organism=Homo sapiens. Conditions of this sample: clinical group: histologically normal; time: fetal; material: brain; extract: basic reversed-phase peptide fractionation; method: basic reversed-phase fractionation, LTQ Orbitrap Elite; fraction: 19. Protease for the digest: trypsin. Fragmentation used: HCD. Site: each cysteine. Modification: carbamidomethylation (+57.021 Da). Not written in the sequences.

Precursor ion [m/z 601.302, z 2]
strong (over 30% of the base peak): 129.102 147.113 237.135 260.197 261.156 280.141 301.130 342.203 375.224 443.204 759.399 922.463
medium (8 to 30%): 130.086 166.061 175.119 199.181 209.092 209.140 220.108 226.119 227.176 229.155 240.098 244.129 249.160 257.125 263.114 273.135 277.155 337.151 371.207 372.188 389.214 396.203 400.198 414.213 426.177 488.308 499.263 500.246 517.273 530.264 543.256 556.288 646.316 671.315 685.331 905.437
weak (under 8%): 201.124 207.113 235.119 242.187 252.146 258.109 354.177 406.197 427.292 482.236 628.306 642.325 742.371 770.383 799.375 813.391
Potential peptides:
#1 (+43.01)-VHYLEQQNK (almost certain, 99%)
PTMs: carbamylation on the N-terminus
Formula: C52H80N16O17
Precursor neutral mass: 1200.589 Da
Order taken from the database: none
Identified fragments:
  129.10 y1-H2O
  130.09 y1-NH3
  147.11 y1
  240.10 internal-EQ-H2O
  244.13 y2-NH3
  249.16 internal-YL-CO
  252.15 a2
  257.13 internal-QQ
  258.11 internal-EQ
  261.16 y2
  273.14 internal-HY-CO
  277.16 internal-YL
  280.14 b2
  301.13 internal-HY
  371.21 y3-H2O
  372.19 y3-NH3
  389.21 y3
  406.20 internal-YLE
  414.21 internal-HYL
  443.20 b3
  499.26 y4-H2O
  500.25 y4-NH3
  517.27 y4
  530.26 y8^2
  543.26 internal-HYLE
  556.29 b4
  628.31 y5-H2O
  646.32 y5
  685.33 b5
  742.37 y6-NH3
  759.40 y6
  813.39 b6
  905.44 y7-NH3
  922.46 y7